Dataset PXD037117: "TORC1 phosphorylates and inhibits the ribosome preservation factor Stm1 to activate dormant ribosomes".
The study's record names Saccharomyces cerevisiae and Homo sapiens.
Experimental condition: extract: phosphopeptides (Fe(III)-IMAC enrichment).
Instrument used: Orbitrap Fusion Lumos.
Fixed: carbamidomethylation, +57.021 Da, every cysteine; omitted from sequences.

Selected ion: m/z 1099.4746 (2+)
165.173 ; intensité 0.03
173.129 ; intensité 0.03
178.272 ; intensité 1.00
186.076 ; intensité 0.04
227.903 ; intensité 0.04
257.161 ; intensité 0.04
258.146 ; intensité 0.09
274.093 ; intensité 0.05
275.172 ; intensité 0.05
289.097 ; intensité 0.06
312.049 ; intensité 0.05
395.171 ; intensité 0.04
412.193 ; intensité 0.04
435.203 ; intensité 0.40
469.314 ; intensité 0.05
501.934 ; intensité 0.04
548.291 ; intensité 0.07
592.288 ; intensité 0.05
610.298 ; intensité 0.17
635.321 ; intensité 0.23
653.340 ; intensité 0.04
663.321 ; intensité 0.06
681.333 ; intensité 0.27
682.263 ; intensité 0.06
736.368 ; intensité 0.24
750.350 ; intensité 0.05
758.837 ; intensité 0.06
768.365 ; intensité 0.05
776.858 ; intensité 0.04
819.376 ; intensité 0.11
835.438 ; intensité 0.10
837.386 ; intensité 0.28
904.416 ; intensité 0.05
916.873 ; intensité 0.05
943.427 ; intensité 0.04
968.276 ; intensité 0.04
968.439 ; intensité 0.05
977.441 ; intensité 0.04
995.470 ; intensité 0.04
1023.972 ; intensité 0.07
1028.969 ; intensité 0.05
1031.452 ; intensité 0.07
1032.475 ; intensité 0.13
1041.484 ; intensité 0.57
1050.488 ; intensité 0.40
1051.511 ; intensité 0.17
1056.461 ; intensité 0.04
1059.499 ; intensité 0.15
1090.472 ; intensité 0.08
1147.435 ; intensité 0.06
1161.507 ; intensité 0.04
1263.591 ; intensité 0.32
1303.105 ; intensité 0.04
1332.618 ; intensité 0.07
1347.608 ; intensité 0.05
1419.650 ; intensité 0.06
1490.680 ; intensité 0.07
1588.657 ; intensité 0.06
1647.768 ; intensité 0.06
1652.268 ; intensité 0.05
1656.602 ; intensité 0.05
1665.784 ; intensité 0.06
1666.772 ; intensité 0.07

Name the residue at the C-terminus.
Lysine, written K.

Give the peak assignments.
275.172  y2
435.203  y3
548.291  y4
635.321  y5
736.368  y6
835.438  y7
1051.511  y9
1263.591  y11
1588.657  y14
610.298  b6
681.333  b7
768.365  b8
1147.435  b11
682.263  b13++
257.161  y2-H2O
258.146  y2-NH3
1332.618  y12-H3PO4
1419.650  y13-H3PO4
1490.680  y14-H3PO4
592.288  b6-H2O
663.321  b7-H2O
750.350  b8-H2O
837.386  b9-H3PO4
1665.784  b17-H3PO4
977.441  b19-H3PO4++
653.340  a7
1050.488  precursor-H3PO4++
1090.472  precursor-H2O++
289.097  int CQ
395.171  int EAGH
1666.772  b17-H3PO4 iso1

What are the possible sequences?
#1 KSEAGHASS(+79.97)PDSEVTSLCQK (prob. 0.98)

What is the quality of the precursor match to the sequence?
The deviation from the calculated m/z of 1099.4752 is -0.5 ppm.

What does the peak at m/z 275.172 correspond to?
That's y2 at m/z 275.172, in other words the last 2 residues (QK), charge 1+.

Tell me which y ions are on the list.
y2, y3, y4, y5, y6, y7, y9, y11 and y14.